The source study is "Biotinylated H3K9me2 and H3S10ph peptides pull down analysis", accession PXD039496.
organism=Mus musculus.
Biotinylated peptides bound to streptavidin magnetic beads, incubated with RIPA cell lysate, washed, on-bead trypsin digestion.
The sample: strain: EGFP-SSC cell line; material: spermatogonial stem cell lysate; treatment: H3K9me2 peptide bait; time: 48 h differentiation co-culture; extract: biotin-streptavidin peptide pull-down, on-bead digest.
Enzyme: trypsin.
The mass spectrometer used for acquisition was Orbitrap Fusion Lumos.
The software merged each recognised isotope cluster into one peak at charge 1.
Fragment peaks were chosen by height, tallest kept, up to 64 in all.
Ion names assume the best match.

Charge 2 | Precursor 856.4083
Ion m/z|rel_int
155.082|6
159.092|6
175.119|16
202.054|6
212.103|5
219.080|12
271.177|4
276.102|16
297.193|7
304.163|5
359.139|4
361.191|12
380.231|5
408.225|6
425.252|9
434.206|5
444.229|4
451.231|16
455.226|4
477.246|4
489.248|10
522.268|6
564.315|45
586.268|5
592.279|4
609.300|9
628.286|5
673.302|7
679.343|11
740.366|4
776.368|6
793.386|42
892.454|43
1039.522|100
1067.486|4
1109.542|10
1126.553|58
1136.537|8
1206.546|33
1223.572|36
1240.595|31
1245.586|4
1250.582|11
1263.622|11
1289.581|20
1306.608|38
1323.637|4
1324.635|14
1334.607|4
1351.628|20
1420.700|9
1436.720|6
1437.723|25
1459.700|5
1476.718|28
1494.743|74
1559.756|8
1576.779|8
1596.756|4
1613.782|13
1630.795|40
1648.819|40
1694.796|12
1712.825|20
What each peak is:
| m/z | ion |
|---|---|
| 175.119 | y1 |
| 304.163 | y2 |
| 451.231 | y3 |
| 564.315 | y4 |
| 679.343 | y5 |
| 793.386 | y6 |
| 892.454 | y7 |
| 1039.522 | y8 |
| 1126.553 | y9 |
| 1240.595 | y10 |
| 155.082 | b2 |
| 212.103 | b3 |
| 586.268 | b6 |
| 673.302 | b7 |
| 434.206 | y3-NH3 |
| 1223.572 | y10-NH3 |
| 1323.637 | y11-CH4SO |
| 1436.720 | y12-CH4SO |
| 1576.779 | y14-CH4SO |
| 408.225 | b5-CH4SO |
| 522.268 | b6-CH4SO |
| 609.300 | b7-CH4SO |
Best candidate: AT[-18.0106]GIM[+15.9949]NSFVNDIFER (high)
Monoisotopic mass: 1710.8036 Da
Matched intensity: 45%
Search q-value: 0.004
From protein: Core Histone H2A/H2B/H3 domain-containing protein (H2bc22, Q8C622)
Location: 59-73
Species: Mus musculus
Precursor neutral mass: 1710.802 Da
Order not fixed by the main ion series: A1-T2, I4-M5